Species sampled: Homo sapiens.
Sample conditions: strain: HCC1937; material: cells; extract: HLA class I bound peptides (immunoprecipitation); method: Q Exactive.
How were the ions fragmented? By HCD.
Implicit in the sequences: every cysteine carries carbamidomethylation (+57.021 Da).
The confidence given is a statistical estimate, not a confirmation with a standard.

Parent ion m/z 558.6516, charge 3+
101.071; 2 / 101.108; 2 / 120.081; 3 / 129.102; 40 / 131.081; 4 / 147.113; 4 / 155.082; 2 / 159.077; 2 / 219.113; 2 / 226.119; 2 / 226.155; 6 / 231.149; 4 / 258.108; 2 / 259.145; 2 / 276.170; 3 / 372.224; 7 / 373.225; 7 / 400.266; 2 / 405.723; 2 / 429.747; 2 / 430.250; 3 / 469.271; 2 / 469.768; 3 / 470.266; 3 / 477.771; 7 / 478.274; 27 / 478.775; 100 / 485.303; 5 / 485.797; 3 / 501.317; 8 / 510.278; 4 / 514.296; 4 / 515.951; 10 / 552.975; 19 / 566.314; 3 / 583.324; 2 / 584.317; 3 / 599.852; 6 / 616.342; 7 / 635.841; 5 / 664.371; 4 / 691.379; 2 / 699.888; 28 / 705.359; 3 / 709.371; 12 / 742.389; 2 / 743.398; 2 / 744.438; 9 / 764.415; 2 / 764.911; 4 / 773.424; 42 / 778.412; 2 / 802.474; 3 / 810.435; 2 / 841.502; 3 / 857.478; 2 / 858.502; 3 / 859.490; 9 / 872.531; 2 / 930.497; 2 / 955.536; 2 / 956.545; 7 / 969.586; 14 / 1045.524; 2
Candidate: KFAETQPKKDTPRK
Confidence: very strong
Modified residues: none | Precursor error: +4.1 ppm | Share of listed intensity explained: 47% | Bond coverage: 11 of 13 | From protein: Elongation factor 1-gamma (EEF1G, P26641) | Position in protein: 220-233 | Protein's organism: Homo sapiens | Order not fixed by the main ion series: T5-Q6, P12-R13
Fragment matches: y1 = 147.113 | y3 = 400.266 | y4 = 501.317 | y5 = 616.342 | y6 = 744.438 | y7 = 872.531 | y8 = 969.586 | y8++ = 485.303 | y10++ = 599.852 | y11++ = 664.371 | y12++ = 699.888 | y13++ = 773.424 | y13+++ = 515.951 | b2 = 276.170 | b6 = 705.359 | b8 = 930.497 | b13++ = 764.415 | y1-H2O = 129.102 | y12-NH3++ = 691.379 | y13-NH3++ = 764.911 | b2-NH3 = 259.145 | a1 = 101.108 | prec-NH3+++ = 552.975 | int(KKD) = 372.224 | Imm-Q = 101.071 | Imm-F = 120.081